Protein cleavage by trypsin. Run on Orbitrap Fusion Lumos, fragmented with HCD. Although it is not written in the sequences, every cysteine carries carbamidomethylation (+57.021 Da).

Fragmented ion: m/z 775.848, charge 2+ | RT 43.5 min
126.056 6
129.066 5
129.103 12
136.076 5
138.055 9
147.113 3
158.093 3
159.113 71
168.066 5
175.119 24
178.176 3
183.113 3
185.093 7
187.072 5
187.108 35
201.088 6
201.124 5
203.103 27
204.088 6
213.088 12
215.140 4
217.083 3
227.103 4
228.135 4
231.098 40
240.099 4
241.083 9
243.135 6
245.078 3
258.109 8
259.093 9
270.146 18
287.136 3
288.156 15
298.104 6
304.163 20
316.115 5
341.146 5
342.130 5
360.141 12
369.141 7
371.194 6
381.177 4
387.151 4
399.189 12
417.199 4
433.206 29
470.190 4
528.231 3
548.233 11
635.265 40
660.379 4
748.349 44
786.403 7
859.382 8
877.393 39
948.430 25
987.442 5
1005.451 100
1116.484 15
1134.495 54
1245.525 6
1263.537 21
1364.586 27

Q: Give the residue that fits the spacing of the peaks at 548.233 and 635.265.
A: It works out to 87.032, which fits serine (S) (residue mass 87.032).

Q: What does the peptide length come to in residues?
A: Residue count: 14.

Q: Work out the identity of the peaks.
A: y1 +R at 175.119 | y2 +E at 304.163 | y3 +E at 433.206 | y4 +N[Deamidated] at 548.233 | y5 +S at 635.265 | y6 +L at 748.349 | y7 +E at 877.393 | y8 +A at 948.430 | y9 +G at 1005.451 | y10 +Q[Deamidated] at 1134.495 | y11 +E at 1263.537 | y12 +T at 1364.586 | b2 +SV at 187.108 | b3 +T at 288.156 | b4 +E at 417.199 | y1-NH3 at 158.093 | y2-NH3 at 287.136 | y7-H2O at 859.382 | y9-H2O at 987.442 | y10-H2O at 1116.484 | y11-H2O at 1245.525 | b3-H2O at 270.146 | b4-H2O at 399.189 | b5-H2O at 528.231 | a2 at 159.113 | int(GA) at 129.066 | int(VT-H2O) at 183.113 | int(Q[Deamidated]G) at 187.072 | int(AE) at 201.088 | int(VT) at 201.124 | int(TE-CO) at 203.103 | int(TE-H2O) at 213.088 | int(EL-CO) at 215.140 | int(N[Deamidated]E-CO) at 217.083 | int(TE) at 231.098 | int(EQ[Deamidated]-H2O) at 241.083 | int(EL) at 243.135 | int(N[Deamidated]E) at 245.078 | int(Q[Deamidated]GA) at 258.109 | int(EQ[Deamidated]) at 259.093 | int(EQ[Deamidated]G-H2O) at 298.104 | int(EQ[Deamidated]G) at 316.115 | int(TEQ[Deamidated]-H2O) at 342.130 | int(TEQ[Deamidated]) at 360.141 | int(GAEL) at 371.194 | int(EQ[Deamidated]GA) at 387.151

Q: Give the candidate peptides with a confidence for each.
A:
1. SVTEQ[Deamidated]GAELSN[Deamidated]EER | almost certain, 99%

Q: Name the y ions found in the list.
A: y1, y2, y3, y4, y5, y6, y7, y8, y9, y10, y11 and y12.

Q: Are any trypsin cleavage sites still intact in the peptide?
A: Missed cleavages: none.

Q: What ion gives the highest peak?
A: The peak at m/z 1005.451 is y9: the last 9 residues (GAELSNEER), charge 1+.

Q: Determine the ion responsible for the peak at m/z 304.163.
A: The ion y2 gives the peak at m/z 304.163; it corresponds to the last 2 residues (ER), charge 1+.